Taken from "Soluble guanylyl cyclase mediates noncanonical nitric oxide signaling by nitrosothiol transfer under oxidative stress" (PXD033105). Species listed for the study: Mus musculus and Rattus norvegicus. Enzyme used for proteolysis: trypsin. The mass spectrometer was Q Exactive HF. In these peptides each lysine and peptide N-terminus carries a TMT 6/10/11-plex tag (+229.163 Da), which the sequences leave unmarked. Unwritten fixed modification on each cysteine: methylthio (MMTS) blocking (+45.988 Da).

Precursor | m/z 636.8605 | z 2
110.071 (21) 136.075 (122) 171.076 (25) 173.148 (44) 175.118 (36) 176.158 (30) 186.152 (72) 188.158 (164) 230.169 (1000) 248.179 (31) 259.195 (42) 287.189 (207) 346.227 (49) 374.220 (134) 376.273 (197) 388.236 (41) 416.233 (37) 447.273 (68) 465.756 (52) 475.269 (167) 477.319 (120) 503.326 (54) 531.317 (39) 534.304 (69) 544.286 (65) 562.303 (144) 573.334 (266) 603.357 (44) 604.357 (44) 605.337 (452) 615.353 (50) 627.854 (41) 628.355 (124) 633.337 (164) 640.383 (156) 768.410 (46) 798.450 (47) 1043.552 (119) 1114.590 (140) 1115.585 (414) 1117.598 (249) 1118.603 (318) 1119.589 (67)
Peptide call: GSTSAYTK (prob. 0.99)
PTMs: only the fixed ones; Chemical formula: C50[13C]8H95N11[15N]2O18; Calculated monoisotopic mass: 1271.7127 Da; Precursor mass error: -4.9 ppm; Matched intensity: 56%; Measured neutral mass: 1271.706 Da; Order taken from the database: none
Annotated peaks:
ion	m/z
imm Y	136.075
whole tag	230.169
a1+	259.195
b1+	287.189
a2+	346.227
b2+	374.220
y1+	376.273
a3+	447.273
b3+	475.269
y2+	477.319
a4+	534.304
b4-H2O+	544.286
b4+	562.303
a5+	605.337
prec-H2O++	627.854
b5+	633.337
y3+	640.383
y5+	798.450